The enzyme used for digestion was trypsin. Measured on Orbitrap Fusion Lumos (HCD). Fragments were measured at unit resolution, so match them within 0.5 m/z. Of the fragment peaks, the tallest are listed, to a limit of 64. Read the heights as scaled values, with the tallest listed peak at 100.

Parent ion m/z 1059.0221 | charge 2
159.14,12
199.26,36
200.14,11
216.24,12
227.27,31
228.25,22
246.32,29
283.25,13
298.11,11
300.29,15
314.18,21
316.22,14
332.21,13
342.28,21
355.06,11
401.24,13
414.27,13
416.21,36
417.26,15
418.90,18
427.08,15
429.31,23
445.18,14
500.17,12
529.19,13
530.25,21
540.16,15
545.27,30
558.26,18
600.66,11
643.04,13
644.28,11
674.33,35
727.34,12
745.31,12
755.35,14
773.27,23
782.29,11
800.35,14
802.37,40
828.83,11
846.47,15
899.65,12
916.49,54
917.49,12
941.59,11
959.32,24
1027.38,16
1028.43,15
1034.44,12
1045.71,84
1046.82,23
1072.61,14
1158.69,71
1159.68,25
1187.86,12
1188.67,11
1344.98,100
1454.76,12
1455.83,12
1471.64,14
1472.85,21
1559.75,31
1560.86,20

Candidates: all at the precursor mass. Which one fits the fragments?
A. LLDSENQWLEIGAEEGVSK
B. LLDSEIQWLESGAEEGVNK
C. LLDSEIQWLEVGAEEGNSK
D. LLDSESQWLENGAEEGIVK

D. Matched b and y ions: 7 for A, 6 for B, 6 for C and 19 for D.

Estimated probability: 0.99
Assigned peaks: 159.14 -> immonium W | 199.26 -> a2 | 227.27 -> b2 | 246.32 -> y2 | 314.18 -> a3 | 342.28 -> b3 | 401.24 -> a4 | 416.21 -> y4 | 429.31 -> b4 | 530.25 -> a5 | 540.16 -> b5-H2O | 545.27 -> y5 | 558.26 -> b5 | 674.33 -> y6 | 727.34 -> y7-H2O | 745.31 -> y7 or a7 | 755.35 -> b7-H2O | 773.27 -> b7 | 802.37 -> y8 | 916.49 -> y9 | 917.49 -> y9 isotope | 941.59 -> b8-H2O | 959.32 -> b8 | 1045.71 -> y10 | 1046.82 -> y10 isotope | 1072.61 -> b9 | 1158.69 -> y11 | 1159.68 -> y11 isotope | 1344.98 -> y12 | 1454.76 -> y13-H2O | 1472.85 -> y13 | 1559.75 -> y14 | 1560.86 -> y14 isotope